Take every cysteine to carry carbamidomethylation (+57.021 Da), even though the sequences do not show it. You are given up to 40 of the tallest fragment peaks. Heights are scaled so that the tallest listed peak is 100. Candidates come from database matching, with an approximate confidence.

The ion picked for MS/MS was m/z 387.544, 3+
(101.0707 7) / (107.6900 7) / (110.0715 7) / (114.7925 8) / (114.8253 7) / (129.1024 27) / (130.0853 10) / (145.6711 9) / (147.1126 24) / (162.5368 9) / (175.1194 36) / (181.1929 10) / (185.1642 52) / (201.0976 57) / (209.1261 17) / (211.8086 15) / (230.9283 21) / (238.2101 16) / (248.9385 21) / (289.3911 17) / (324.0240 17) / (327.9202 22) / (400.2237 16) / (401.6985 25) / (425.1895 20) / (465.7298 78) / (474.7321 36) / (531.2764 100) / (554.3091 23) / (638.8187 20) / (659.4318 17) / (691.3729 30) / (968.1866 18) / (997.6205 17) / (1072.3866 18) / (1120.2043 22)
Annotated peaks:
y1	147.11
y4^2+	209.13
y5	554.31
y6	691.37
y8^2+	474.73
y9^2+	531.28
y1-H2O	129.10
y1-NH3	130.09
y4-NH3	400.22
y7-NH3^2+	401.70
y8-H2O^2+	465.73
a2	185.16
immonium Q	101.07
immonium H	110.07
Likeliest peptide: VLEQHHQAAK (confidence 99%)
Monoisotopic mass: 1159.6098 Da
Matched intensity: 53%
Measured neutral mass: 1159.610 Da
Stretches of unproven order: E3-Q4, Q7-A9

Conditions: Sample conditions: run type: standard. The method of fragmentation was HCD. These are synthetic peptides, not a digest.